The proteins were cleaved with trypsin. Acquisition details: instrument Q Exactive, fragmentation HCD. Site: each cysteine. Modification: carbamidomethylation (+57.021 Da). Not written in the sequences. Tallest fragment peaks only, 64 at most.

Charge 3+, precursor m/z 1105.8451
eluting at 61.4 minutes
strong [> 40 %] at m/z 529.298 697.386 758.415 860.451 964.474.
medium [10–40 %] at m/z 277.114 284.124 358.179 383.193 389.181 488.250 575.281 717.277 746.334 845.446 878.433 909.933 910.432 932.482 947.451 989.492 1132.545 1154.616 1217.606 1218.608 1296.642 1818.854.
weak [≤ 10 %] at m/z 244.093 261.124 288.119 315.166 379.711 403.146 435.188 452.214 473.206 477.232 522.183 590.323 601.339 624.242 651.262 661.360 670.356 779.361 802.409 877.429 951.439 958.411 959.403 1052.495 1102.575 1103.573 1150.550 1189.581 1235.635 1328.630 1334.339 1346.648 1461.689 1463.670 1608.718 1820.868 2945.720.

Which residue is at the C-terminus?
K, that is, lysine.

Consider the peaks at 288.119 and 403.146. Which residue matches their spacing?
Here the gap is 115.027, a match for aspartate (D) with its residue mass of 115.027.

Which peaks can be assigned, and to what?
internal APD 284.124
b3 288.119
internal PLM(ox) 358.179
internal PDAV 383.193
b4 403.146
internal TADF 435.188
internal PAPDA 452.214
internal PLM(ox)N(deam) 473.206
internal DFTL 477.232
internal DYQD 522.183
y5 529.298
b6 651.262
y7 697.386
internal PLM(ox)N(deam)ED 717.277
b7-H2O 746.334
y8 860.451
b8 877.429
y16(2+) 909.933
y16(2+)+i 910.432
y9 989.492
y10 1102.575
y10+i 1103.573
y11 1217.606
y12-H2O 1328.630
y12 1346.648
y13 1461.689
y14 1608.718
y16 1818.854

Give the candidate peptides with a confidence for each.
DTADFTLLDYQDVPLM(ox)N(deam)EDIEYPAPDAVK - 0.98

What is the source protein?
NADPH-dependent FMN reductase (Cthe_1473, A3DFH3, Acetivibrio thermocellus), residues 32 to 60.

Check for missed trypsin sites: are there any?
Missed sites: 0.